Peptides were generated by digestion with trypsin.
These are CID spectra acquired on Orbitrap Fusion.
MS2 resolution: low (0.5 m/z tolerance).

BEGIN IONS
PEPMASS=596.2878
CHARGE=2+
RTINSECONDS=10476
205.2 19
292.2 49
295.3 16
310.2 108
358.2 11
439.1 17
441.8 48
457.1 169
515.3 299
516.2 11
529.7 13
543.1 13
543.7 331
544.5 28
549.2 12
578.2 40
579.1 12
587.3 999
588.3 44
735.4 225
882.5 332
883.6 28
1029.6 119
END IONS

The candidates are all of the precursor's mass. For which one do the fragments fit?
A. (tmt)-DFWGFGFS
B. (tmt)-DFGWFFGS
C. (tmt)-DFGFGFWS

The peptide is (tmt)-DFGWFFGS (B). b and y ions with a match: 4 for A, 6 for B and 3 for C.

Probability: 0.99
Interpreted peaks: {"310.2": "y3 +FGS", "457.1": "y4 +F", "735.4": "b4", "882.5": "b5 +F", "1029.6": "b6 +F", "292.2": "y3-H2O", "587.3": "precursor-H2O^2+", "883.6": "b5 13C"}